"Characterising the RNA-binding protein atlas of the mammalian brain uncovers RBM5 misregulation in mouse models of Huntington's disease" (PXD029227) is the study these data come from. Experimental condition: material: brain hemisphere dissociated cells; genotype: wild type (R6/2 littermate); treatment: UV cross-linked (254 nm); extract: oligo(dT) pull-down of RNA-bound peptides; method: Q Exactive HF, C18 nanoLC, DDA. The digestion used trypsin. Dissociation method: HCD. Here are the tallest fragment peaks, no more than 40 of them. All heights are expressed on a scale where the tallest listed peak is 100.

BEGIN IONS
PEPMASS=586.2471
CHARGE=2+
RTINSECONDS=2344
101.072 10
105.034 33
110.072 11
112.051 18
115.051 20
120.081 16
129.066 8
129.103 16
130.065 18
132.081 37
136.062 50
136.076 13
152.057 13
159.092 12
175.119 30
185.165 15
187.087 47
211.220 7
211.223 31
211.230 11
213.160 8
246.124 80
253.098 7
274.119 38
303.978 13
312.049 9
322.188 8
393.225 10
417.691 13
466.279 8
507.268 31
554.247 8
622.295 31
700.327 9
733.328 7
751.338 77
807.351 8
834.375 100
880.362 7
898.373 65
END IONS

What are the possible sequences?
SWM[Oxidation]EDNAFR [very high, 99%]

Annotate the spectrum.
120.08 is F immonium, 159.09 is W immonium, 175.12 is y1, 246.12 is a2, 274.12 is b2, 322.19 is y2, 393.23 is y3, 507.27 is y4, 554.25 is parent-64^2, 622.30 is y5, 733.33 is y6-18, 751.34 is y6, 834.38 is y7-64, 880.36 is y7-18, 898.37 is y7

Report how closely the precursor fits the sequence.
The calculated m/z comes out at 586.2455, for an error of +2.8 ppm.

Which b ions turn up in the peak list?
b2.

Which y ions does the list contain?
y1, y2, y3, y4, y5, y6 and y7.